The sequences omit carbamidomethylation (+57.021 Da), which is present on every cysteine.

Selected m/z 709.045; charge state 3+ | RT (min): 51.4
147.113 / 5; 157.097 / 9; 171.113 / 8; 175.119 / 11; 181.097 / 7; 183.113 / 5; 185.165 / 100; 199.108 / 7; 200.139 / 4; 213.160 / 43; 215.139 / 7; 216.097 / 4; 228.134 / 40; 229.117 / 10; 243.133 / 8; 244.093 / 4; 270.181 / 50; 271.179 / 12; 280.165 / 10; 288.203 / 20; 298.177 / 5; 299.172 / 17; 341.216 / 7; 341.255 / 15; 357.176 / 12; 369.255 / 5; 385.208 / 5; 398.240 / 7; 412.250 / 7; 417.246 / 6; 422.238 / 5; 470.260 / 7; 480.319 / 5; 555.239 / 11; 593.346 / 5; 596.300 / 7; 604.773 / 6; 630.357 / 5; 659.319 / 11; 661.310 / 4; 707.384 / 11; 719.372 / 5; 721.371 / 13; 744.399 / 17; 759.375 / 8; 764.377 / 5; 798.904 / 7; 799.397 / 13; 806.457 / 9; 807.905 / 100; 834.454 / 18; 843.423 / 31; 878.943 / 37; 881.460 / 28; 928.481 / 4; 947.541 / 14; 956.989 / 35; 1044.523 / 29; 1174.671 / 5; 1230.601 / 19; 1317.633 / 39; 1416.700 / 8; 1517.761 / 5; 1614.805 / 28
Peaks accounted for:
- y1, 175.119
- y2, 288.203
- y3, 417.246
- y5, 630.357
- y6, 744.399
- y7, 881.460
- y8, 1044.523
- y9, 1230.601
- y10, 1317.633
- y10 2+, 659.319
- y11, 1416.700
- y12, 1517.761
- y12 2+, 759.375
- y13, 1614.805
- y13 2+, 807.905
- y14 2+, 843.423
- y15 2+, 878.943
- y16 2+, 928.481
- y17 2+, 956.989
- b2, 213.160
- b3, 270.181
- y2-NH3, 271.179
- y13-H2O 2+, 798.904
- y13-NH3 2+, 799.397
- a2, 185.165
- int GV, 157.097
- int IG, 171.113
- int PT-H2O, 181.097
- int PT, 199.108
- int EL-CO, 215.139
- int GVA, 228.134
- int VE, 229.117
- int EL, 243.133
- int PTV-H2O, 280.165
- int PTV, 298.177
- int GVAA, 299.172
- int IGVA, 341.216
- int PTVS, 385.208
ID: VIGVAAPTVSWYHNNVELR [99%]
Mods: none; Formula: C97H149N27O27; Theoretical neutral mass: 2124.1116 Da; Matched intensity: 80%; Backbone bonds with an ion: 16 of 18; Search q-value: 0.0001; Species: Psylliodes chrysocephalus; Observed mass: 2124.113 Da

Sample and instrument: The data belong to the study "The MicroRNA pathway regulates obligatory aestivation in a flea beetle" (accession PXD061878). The origin of the sample is Psylliodes chrysocephalus. Recorded for this sample: material: whole body, adult females (pool of 4). Digestion was done with trypsin. Instrument = Q Exactive; fragmentation = HCD.